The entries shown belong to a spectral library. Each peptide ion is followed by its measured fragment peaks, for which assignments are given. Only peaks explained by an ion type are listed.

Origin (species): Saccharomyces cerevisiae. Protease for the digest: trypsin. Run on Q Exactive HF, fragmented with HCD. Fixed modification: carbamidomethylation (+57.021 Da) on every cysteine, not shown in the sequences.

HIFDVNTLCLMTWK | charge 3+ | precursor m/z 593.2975
129.102	48	y(1)-H2O
130.086	31	y(1)-NH3
133.043	26	imm. C(cam)
147.113	45	y(1)
159.091	49	imm. W
198.087	24	int. NT-H2O
216.098	13	int. NT
223.155	85	a(2)
246.127	47	int. LC-CO
251.150	91	b(2)
260.139	21	int. TW-CO
274.122	55	int. LC
288.134	21	int. TW
316.164	13	y(2)-NH3
333.192	62	y(2)
346.178	10	int. LMT
380.208	22	b(3)-H2O
398.219	20	b(3)
434.239	61	y(3)
506.209	14	int. CLMT
513.246	100	b(4)
547.268	11	y(4)-H2O
565.280	46	y(4)
584.321	25	a(5)
612.314	79	b(5)
678.368	32	y(5)
726.357	57	b(6)
809.395	34	b(7)-H2O
821.374	9	y(6)-NH3
827.401	19	b(7)
838.395	83	y(6)
951.473	11	y(7)
Match probability: 99%

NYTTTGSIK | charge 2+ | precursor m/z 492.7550
74.061	19	imm. T
84.081	96	imm. K-NH3
86.097	87	imm. L/I
87.056	14	a(1)
101.108	7	imm. K
129.102	100	y(1)-H2O
130.087	36	y(1)-NH3
136.076	83	imm. Y
147.113	55	y(1)
240.134	7	int. GSI-H2O
250.119	72	a(2)
258.145	12	int. GSI
260.103	19	b(2)-H2O
260.196	9	y(2)
261.088	8	b(2)-NH3
278.114	8	b(2)
404.249	13	y(4)
505.296	15	y(5)
606.348	22	y(6)
707.397	38	y(7)
Match probability: 99%

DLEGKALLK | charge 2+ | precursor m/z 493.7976
84.045	4	imm. E-H2O
84.081	30	imm. K-NH3
86.097	45	imm. L/I
88.040	4	a(1)
102.055	8	imm. E
129.103	32	y(1)-H2O
130.087	19	y(1)-NH3
147.113	20	y(1)
201.124	100	a(2)
229.118	16	b(2)
260.196	6	y(2)
300.158	4	int. LEG
370.245	4	int. GKAL
370.736	3	y(7)-H2O 2+
373.282	4	y(3)
444.318	6	y(4)
596.299	4	b(6)-H2O
629.436	15	y(6)
740.464	6	y(7)-H2O
758.479	16	y(7)
Match probability: 99%

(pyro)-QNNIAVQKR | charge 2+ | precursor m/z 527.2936
84.081	56	imm. K-NH3
86.097	63	imm. L/I
175.120	34	y(1)
208.071	22	b(2)-H2O
323.098	20	b(3)-NH3
340.124	67	b(3)
431.274	19	y(3)
530.340	30	y(4)
601.377	100	y(5)
Match probability: 99%

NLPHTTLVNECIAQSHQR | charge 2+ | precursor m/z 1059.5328
175.119	11	y(1)
200.139	25	a(2)
207.124	23	int. PH-CO
228.134	9	b(2)
235.119	100	int. PH
303.179	10	y(2)
325.186	8	b(3)
336.166	15	int. PHT
437.214	10	int. PHTT
440.238	9	y(3)
462.245	11	b(4)
527.266	16	y(4)
550.298	11	int. PHTTL
563.289	11	b(5)
649.365	9	int. PHTTLV
655.326	11	y(5)
664.349	8	b(6)
726.367	27	y(6)
839.449	8	y(7)
888.934	11	y(15)-NH3 2+
897.432	8	y(15) 2+
936.954	17	y(16)-H2O 2+
937.464	27	y(16)-NH3 2+
945.969	41	y(16) 2+
999.478	24	y(8)
1051.025	11	parent-NH3 2+
1128.520	12	y(9)
1242.564	62	y(10)
1341.628	52	y(11)
1454.717	26	y(12)
1555.760	43	y(13)
1638.780	12	y(14)-H2O
1656.816	47	y(14)
1793.847	16	y(15)
Match probability: 99%

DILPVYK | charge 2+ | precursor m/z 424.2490
70.066	15	imm. P
72.081	9	imm. V
84.081	7	imm. K-NH3
86.097	67	imm. L/I
88.040	6	a(1)
129.102	12	y(1)-H2O
130.087	4	y(1)-NH3
136.075	20	imm. Y
147.112	11	y(1)
169.133	9	int. PV-CO
183.149	4	int. LP-CO
197.128	16	int. PV
201.123	100	a(2)
211.144	9	int. LP
229.117	16	b(2)
253.651	3	y(4) 2+
292.164	3	y(2)-H2O
293.148	1	y(2)-NH3
310.175	30	y(2)
310.212	5	int. LPV
360.191	7	int. PVY
409.243	4	y(3)
473.276	2	int. LPVY
506.295	18	y(4)
619.380	9	y(5)
Match probability: 98%